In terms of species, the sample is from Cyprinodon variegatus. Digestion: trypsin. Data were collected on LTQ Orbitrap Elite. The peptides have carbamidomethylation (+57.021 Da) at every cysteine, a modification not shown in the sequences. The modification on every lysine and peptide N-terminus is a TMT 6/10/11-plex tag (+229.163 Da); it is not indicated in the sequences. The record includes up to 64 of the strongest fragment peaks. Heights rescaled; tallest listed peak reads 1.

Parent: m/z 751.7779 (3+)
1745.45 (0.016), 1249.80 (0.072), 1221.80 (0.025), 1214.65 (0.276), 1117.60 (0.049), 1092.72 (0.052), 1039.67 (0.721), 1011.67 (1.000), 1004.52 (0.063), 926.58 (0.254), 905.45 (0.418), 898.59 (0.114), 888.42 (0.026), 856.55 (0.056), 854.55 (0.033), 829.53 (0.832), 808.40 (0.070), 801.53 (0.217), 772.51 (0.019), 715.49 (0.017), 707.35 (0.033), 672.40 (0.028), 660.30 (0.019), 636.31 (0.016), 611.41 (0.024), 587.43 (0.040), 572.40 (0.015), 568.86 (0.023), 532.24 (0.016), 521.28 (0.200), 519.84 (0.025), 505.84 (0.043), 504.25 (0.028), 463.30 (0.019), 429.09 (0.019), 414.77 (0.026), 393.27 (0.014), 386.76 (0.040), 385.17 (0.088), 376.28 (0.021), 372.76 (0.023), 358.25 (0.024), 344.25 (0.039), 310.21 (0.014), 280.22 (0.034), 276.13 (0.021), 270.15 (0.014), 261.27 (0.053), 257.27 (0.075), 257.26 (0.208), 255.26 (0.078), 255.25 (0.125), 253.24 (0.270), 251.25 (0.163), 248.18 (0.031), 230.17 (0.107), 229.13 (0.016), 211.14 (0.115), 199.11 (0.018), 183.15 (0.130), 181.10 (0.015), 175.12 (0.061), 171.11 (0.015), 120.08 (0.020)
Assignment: KQGGPIPIVPTADFQAR
Posterior probability: 0.99
Modifications: only the fixed ones; Calculated mass: 2252.3047 Da; Precursor mass error: +3.2 ppm; Explained intensity: 77%; Bonds covered: 14 of 16; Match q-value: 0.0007; Protein's organism: Cyprinodon variegatus; Neutral mass: 2252.312 Da; Specificity: one end was not made by the enzyme
What each peak is: 120.08 (Imm-F) | 171.11 (PT-CO internal) | 175.12 (y1) | 181.10 (PT-H2O internal) | 183.15 (PI-CO internal) | 199.11 (PT internal) | 211.14 (PI internal) | 229.13 (y2-NH3) | 230.17 (intact tag) | 270.15 (PTA internal) | 276.13 (FQ internal) | 310.21 (PIV internal) | 358.25 (b2++) | 385.17 (PTAD internal) | 386.76 (b3++) | 521.28 (y4) | 532.24 (PTADF internal) | 568.86 (b7++) | 587.43 (b1) | 636.31 (y5) | 660.30 (PTADFQ internal) | 707.35 (y6) | 715.49 (b2) | 772.51 (b3) | 801.53 (a4) | 808.40 (y7) | 829.53 (b4) | 888.42 (y8-NH3) | 898.59 (a5) | 905.45 (y8) | 926.58 (b5) | 1004.52 (y9) | 1011.67 (a6) | 1039.67 (b6) | 1117.60 (y10) | 1214.65 (y11) | 1221.80 (a8) | 1249.80 (b8)